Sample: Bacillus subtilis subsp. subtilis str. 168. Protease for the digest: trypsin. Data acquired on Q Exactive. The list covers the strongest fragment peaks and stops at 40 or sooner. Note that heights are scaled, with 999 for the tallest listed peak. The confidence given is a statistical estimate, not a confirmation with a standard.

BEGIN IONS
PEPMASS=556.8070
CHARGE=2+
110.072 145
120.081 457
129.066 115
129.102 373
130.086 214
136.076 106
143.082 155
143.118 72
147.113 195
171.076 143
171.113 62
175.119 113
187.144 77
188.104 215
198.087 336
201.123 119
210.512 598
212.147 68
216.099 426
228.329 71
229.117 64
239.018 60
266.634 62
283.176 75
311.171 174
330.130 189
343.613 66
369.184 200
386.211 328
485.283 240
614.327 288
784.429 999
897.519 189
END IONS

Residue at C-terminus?
R, that is, arginine.

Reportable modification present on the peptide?
No, nothing to report.

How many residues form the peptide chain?
Residue count: 10.

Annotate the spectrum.
143.118 (IG-CO internal) | 171.113 (IG internal) | 175.119 (y1) | 188.104 (a2) | 198.087 (b2-H2O) | 201.123 (EV-CO internal) | 216.099 (b2) | 229.117 (EV internal) | 311.171 (b3-H2O) | 369.184 (b4-NH3) | 386.211 (y3) | 485.283 (y4) | 614.327 (y5) | 784.429 (y7) | 897.519 (y8)

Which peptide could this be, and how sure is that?
* NTIGIEVPNR, very strong

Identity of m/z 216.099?
m/z 216.099 = b2; the first 2 residues (NT), charge 1+.

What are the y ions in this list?
y1, y3, y4, y5, y7 and y8.